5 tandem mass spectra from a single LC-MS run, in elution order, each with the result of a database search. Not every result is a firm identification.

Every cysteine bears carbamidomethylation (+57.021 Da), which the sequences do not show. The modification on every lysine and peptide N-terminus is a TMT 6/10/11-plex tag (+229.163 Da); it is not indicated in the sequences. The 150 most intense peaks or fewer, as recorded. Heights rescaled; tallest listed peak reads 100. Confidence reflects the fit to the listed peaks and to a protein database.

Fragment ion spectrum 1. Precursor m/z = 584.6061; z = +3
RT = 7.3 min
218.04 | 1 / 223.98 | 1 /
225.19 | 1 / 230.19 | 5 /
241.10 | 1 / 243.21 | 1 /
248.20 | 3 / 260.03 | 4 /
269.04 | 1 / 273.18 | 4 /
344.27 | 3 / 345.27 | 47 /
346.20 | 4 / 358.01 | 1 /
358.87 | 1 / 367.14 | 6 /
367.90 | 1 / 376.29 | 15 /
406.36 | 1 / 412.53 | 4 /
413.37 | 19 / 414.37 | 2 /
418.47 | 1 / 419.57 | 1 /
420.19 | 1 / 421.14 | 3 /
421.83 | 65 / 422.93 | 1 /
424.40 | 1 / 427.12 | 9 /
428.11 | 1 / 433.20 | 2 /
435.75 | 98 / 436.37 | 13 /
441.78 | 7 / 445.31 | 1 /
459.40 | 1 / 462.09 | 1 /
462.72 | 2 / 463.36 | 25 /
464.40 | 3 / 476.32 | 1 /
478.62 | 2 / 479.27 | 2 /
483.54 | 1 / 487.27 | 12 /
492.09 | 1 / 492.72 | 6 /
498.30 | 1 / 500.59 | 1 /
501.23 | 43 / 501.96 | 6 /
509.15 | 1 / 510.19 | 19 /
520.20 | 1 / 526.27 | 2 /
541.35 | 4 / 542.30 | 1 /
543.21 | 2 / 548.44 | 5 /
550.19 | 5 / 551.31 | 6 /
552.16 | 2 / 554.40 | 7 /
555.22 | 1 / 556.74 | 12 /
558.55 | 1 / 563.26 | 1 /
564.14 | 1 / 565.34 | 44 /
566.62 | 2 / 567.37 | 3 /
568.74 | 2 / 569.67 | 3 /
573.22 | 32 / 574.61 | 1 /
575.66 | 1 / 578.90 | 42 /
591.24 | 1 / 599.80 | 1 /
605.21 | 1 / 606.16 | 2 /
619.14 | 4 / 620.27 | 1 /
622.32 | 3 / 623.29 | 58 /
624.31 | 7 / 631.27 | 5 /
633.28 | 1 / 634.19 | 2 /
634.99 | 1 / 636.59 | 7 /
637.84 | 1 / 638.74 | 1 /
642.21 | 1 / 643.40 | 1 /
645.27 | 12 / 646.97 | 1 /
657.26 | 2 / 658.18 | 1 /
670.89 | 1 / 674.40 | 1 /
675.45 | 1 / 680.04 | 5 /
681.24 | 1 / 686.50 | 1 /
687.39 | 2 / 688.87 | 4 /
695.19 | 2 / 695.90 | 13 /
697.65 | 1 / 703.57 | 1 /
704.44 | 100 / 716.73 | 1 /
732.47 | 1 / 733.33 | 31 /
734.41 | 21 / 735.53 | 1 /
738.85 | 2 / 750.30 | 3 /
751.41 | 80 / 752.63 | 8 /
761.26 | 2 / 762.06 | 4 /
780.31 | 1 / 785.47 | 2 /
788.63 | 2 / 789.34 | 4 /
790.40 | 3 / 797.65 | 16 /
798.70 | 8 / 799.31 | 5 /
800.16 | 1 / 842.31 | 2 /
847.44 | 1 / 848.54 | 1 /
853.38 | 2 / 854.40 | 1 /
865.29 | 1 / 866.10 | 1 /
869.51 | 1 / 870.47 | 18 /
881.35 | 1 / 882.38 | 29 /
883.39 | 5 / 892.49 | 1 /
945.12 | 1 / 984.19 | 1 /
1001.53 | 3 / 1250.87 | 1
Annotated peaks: 376.29 = y1, 463.36 = y2, 623.29 = y3, 751.41 = y4, 882.38 = y5, 441.78 = y5(2+), 510.19 = y6(2+), 567.37 = y7(2+), 704.44 = y10(2+), 345.27 = b1, 619.14 = b4, 733.33 = b5, 870.47 = b6, 435.75 = b6(2+), 501.23 = b7(2+), 565.34 = b8(2+), 645.27 = b9(2+), 688.87 = b10(2+), 427.12 = b6-H2O(2+) or b6-NH3(2+), 578.90 = parent-H2O(3+), 464.40 = y2 M+1, 620.27 = b4 M+1, 624.31 = y3 M+1, 883.39 = y5 M+1
Peptide call: N[Deamidated]GGCNHMQCSK
Conf.: 98%
Elemental formula: C63[13C]8H116N20[15N]2O23S3; Intensity explained: 61%; Bonds covered: 8 of 10; Neutral mass: 1750.796 Da; Residues the ladder does not order: G2-C4

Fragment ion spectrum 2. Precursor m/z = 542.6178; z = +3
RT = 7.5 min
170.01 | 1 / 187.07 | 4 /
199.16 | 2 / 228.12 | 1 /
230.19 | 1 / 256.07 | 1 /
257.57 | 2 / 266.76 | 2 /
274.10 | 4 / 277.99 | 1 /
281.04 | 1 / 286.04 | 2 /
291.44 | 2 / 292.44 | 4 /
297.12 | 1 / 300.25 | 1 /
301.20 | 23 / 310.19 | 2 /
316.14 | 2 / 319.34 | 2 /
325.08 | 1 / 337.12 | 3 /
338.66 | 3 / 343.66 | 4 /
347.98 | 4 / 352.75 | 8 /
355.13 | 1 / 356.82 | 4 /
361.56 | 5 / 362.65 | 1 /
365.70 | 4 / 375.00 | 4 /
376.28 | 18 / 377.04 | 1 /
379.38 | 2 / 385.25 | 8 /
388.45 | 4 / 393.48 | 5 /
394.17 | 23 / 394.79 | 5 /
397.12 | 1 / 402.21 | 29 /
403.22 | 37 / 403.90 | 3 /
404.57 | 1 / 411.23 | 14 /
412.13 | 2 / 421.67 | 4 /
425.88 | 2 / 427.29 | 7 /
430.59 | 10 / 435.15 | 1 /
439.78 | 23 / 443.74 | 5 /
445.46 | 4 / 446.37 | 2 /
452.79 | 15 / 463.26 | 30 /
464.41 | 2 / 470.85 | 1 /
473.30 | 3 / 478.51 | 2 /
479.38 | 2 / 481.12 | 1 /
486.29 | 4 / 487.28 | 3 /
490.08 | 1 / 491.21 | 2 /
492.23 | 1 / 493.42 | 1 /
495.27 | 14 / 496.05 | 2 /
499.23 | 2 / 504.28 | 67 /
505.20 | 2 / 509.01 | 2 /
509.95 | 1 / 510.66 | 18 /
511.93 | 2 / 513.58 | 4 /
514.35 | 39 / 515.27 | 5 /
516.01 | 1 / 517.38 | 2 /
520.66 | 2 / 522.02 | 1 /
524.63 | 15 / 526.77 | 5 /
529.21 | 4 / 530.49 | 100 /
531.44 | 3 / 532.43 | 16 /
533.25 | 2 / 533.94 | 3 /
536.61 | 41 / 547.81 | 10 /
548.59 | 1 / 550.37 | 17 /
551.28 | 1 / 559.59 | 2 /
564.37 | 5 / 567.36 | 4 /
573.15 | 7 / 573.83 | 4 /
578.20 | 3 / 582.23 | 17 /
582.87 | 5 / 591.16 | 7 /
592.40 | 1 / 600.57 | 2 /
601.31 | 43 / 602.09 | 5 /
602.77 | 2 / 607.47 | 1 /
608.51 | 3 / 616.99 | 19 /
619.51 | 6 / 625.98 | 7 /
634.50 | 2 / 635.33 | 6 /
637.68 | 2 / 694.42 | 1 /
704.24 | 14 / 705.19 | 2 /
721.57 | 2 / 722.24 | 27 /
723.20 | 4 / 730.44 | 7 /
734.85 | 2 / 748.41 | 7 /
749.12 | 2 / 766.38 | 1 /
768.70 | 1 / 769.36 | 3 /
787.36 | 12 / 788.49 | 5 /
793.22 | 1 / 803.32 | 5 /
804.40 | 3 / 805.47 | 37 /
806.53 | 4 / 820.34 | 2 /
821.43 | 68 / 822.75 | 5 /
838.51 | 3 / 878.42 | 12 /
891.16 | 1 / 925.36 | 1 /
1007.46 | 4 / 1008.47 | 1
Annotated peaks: 376.28 = y1, 532.43 = y3, 748.41 = y5, 805.47 = y6, 403.22 = y6(2+), 452.79 = y7(2+), 524.63 = y9(2+), 491.21 = b3, 635.33 = b5, 722.24 = b6, 821.43 = b7, 411.23 = b7(2+), 878.42 = b8, 439.78 = b8(2+), 1007.46 = b9, 504.28 = b9(2+), 547.81 = b10(2+), 582.23 = b11(2+), 514.35 = y3-H2O, 601.31 = y4-H2O, 730.44 = y5-H2O, 394.17 = y6-H2O(2+), 473.30 = b3-H2O, 352.75 = b6-H2O(2+), 402.21 = b7-H2O(2+), 495.27 = b9-H2O(2+), 616.99 = b12-H2O(2+), 463.26 = y2 or a3, 536.61 = parent-H2O(3+), 533.25 = y3 M+1, 723.20 = b6 M+1, 806.53 = y6 M+1, 1008.47 = b9 M+1
Peptide call: SSSSGSVGESS[Dehydrated]SK
Conf.: 65%
Close rivals: SSSSGSVGES[Dehydrated]SSK - 20%; SSSSGSVGESSS[Dehydrated]K - 5%
The site of the modification is ambiguous.
Taxon: Homo sapiens; Neutral mass: 1624.832 Da

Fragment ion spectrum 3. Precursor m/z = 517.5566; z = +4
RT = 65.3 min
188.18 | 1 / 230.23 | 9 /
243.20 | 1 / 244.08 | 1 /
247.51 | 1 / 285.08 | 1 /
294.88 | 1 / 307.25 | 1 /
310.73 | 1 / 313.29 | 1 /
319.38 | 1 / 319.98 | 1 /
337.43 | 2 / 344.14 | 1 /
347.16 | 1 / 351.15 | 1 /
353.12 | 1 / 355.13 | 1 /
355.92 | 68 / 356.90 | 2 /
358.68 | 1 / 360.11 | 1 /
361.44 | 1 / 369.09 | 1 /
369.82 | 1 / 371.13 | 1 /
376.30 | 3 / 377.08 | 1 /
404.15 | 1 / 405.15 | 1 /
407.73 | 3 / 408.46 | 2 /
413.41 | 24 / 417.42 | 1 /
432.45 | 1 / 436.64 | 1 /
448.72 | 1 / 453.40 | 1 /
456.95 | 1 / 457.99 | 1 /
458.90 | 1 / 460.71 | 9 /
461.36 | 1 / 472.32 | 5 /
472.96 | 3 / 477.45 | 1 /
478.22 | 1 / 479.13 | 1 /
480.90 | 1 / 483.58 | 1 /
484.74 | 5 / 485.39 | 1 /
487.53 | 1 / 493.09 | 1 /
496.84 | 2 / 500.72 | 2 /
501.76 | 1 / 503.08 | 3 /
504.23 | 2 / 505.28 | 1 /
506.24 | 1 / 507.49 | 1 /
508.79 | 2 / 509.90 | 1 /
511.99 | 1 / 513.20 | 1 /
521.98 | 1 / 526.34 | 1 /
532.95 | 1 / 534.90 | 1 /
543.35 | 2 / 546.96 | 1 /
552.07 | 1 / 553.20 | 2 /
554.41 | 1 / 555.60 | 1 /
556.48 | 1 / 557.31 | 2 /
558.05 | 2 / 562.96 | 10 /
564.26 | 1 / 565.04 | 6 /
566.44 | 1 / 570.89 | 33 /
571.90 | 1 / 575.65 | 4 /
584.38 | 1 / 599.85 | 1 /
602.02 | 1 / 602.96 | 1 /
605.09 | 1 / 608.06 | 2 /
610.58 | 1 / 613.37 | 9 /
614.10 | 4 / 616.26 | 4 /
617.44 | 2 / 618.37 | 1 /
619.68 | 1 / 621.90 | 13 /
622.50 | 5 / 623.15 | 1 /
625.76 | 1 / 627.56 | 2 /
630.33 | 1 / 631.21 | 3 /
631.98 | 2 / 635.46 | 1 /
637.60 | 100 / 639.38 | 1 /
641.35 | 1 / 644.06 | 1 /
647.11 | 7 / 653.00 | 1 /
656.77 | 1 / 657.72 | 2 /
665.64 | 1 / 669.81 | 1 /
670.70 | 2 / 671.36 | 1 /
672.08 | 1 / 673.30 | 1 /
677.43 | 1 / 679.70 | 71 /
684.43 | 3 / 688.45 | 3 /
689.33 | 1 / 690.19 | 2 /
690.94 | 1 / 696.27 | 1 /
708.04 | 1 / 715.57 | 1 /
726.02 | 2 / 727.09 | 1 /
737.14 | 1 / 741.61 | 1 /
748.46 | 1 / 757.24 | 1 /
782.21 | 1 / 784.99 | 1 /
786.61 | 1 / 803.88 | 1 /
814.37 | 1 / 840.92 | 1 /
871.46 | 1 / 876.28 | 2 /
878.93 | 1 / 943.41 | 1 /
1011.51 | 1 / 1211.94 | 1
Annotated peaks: 376.30 = y1, 688.45 = y4, 413.41 = y5(2+), 562.96 = y8(2+), 575.65 = y11(3+), 407.73 = b3(2+), 472.32 = b4(2+), 557.31 = b6(2+), 621.90 = b7(2+), 613.37 = b7-NH3(2+) or b7-H2O(2+), 689.33 = y4 M+1
Peptide call: NKLEGLEDALQK and a sodium ion in place of a proton (+21.982 Da), position not fixed by the fragments
Conf.: 40%
Neutral mass: 2066.197 Da

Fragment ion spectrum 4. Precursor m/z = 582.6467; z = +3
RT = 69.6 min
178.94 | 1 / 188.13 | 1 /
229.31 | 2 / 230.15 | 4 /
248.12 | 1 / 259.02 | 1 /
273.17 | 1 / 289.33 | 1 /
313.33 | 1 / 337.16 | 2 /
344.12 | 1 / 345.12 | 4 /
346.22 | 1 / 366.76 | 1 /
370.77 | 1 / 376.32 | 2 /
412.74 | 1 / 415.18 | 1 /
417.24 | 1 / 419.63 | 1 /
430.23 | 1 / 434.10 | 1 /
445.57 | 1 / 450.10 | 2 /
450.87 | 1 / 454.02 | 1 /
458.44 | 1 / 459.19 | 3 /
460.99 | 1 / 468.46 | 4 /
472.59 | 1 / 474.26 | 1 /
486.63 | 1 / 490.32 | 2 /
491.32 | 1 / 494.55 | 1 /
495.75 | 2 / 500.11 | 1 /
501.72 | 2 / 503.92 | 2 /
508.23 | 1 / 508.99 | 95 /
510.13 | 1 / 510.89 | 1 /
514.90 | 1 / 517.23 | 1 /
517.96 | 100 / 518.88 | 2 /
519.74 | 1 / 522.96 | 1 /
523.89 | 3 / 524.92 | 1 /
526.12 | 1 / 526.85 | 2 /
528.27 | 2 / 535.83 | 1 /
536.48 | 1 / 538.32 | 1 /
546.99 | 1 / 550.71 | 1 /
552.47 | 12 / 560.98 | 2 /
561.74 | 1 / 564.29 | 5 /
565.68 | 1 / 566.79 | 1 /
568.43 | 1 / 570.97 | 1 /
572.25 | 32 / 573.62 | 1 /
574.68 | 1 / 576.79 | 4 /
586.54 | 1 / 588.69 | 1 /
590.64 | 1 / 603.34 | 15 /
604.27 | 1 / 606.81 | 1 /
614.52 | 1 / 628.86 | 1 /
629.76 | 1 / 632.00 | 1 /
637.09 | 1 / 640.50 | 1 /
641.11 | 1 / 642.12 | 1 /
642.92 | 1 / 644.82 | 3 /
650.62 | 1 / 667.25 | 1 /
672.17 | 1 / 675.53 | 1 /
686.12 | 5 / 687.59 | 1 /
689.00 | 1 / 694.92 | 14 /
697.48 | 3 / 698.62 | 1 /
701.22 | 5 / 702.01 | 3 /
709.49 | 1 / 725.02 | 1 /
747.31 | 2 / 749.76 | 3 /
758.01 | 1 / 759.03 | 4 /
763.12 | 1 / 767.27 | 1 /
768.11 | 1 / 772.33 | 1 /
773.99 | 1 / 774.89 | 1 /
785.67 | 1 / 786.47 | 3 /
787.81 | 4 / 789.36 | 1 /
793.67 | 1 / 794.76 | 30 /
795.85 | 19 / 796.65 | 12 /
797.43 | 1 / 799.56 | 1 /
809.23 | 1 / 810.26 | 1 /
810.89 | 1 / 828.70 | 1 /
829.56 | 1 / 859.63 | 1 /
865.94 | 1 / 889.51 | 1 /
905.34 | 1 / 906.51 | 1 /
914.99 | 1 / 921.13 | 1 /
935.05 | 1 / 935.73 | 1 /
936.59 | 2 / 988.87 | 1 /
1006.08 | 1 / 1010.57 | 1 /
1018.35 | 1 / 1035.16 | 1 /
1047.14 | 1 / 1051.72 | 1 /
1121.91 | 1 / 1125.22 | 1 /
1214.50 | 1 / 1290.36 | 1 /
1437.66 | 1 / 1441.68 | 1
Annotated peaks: 376.32 = y1, 603.34 = y3, 552.47 = y7(2+), 644.82 = y9(2+), 701.22 = y10(2+), 345.12 = b1, 572.25 = b8(2+), 686.12 = b10(2+), 576.79 = parent-H2O(3+), 604.27 = y3 M+1
Peptide call: DIIACGFDINK plus a sodium ion in place of a proton (+21.982 Da), site not determined
Conf.: 40%
Neutral mass: 1744.918 Da

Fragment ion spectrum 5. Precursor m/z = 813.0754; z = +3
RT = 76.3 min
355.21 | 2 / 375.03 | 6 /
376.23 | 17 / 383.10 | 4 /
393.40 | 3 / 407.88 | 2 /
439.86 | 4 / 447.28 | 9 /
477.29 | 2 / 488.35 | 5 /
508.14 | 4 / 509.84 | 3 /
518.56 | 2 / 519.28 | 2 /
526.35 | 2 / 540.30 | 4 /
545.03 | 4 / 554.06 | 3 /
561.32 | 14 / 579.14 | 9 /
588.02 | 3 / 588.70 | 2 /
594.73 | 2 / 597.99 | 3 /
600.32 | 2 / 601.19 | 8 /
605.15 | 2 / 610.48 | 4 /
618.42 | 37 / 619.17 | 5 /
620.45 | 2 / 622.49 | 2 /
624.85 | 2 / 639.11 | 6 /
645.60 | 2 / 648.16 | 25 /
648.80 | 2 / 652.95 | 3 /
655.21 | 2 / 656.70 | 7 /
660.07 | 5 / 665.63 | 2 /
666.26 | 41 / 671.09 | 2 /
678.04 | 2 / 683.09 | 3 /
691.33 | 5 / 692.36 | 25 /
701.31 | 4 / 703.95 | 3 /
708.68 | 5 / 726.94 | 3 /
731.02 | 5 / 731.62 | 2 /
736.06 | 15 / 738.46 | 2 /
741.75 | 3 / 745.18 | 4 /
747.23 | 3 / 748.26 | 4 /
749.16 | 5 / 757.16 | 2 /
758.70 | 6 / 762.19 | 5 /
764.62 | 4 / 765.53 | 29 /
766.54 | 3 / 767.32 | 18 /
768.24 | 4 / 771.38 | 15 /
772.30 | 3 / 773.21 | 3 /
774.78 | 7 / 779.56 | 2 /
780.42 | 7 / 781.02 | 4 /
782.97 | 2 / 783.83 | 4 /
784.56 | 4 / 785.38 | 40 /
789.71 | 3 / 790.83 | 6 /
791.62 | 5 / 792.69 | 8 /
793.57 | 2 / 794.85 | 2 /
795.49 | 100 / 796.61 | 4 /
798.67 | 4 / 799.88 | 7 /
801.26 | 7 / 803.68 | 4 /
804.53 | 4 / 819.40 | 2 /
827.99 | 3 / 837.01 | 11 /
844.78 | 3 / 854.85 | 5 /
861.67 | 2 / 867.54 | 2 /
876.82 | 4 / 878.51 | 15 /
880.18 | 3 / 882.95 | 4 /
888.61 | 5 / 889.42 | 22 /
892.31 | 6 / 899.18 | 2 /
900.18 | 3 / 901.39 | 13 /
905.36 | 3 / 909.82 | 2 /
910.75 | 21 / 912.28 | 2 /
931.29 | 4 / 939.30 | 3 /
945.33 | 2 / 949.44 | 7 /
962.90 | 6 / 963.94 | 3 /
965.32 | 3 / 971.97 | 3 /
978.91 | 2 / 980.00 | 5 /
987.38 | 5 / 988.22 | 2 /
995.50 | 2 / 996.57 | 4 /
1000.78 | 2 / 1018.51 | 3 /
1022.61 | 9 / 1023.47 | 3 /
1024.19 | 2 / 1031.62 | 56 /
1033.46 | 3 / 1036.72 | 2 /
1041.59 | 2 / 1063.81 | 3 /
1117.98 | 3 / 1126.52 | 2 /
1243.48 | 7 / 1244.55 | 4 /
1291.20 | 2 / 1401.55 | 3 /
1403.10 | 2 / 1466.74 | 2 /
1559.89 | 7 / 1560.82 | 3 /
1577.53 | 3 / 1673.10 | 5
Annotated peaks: 376.23 = y1, 447.28 = y2, 561.32 = y3, 618.42 = y4, 765.53 = y5, 878.51 = y6, 540.30 = b2, 655.21 = b3, 889.42 = b5, 1243.48 = b9, 666.26 = b10(2+), 1401.55 = b11, 837.01 = b14(2+), 910.75 = b15(2+), 1031.62 = b18(2+), 600.32 = y4-H2O, 1018.51 = y8-H2O, 692.36 = b11-H2O(2+), 736.06 = b12-H2O(2+), 771.38 = b13-H2O(2+), 901.39 = b15-H2O(2+), 1022.61 = b18-H2O(2+), 766.54 = y5 M+1, 1244.55 = b9 M+1
Peptide call: YFDSFGDLS[Dehydrated]SASAIM[Oxidation]GNAK
Conf.: 30%
Close rivals: YFDSFGD[Dehydrated]LSSASAIM[Oxidation]GNAK - 25%; YFDSFGDLSS[Dehydrated]ASAIM[Oxidation]GNAK - 15%; YFDSFGDLSSAS[Dehydrated]AIM[Oxidation]GNAK - 10%
The site of the modification is ambiguous.
Neutral mass: 2436.204 Da

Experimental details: Species in the dataset: Homo sapiens and Mus musculus. The study asks how the CTLH (GID) ubiquitin ligase complex, directed by YPEL5, eliminates RNA-regulatory proteins during late erythropoiesis. These runs are the 12 basic reversed-phase fractions of one TMT-multiplexed proteomics experiment on sorted blood reticulocytes, apparently comparing mice deficient in UBE2H or MAEA (CTLH pathway components) with controls. The sample: material: sorted blood reticulocytes; method: TMT multiplexed, SPS-MS3 with FAIMS; fraction: BPRP fraction 10. The protease used was trypsin. Ion dissociation was performed by CID. Fragment m/z values are accurate only to about 0.5.